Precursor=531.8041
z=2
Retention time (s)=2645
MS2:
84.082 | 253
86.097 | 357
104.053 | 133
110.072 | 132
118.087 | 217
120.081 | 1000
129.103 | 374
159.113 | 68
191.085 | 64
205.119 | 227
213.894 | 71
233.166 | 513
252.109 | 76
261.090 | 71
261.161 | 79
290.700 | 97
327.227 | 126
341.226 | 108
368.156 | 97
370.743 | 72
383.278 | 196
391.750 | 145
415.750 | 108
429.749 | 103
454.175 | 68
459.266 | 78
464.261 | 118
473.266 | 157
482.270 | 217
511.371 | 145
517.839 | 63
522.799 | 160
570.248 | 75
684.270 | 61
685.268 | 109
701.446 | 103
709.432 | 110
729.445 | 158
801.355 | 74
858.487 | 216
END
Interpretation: RLIKSMESV
Estimated confidence: 0.99
Close rivals: none
Modified residues: none
Formula: C45H83N13O14S
Monoisotopic mass: 1061.5903 Da
Error: +3.1 ppm
Explained intensity: 38%
Bonds covered: 5 of 8
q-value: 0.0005
Species: Homo sapiens
Observed mass: 1061.594 Da
Order taken from the database: R1-I3, S5-M6
Peak annotations:
84.082  imm K-NH3
86.097  imm L/I
104.053  imm M
118.087  y1
205.119  y2
290.700  b5-H2O 2+
383.278  b3
429.749  b7 2+
464.261  b8-H2O 2+
473.266  b8 2+
511.371  b4
522.799  prec-H2O 2+
729.445  b6
858.487  b7

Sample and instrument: The sample was sourced from Homo sapiens. Recorded for this sample: extract: MHC class I immunoprecipitated peptides. No protease was used to prepare these peptides. Which instrument? orbitrap.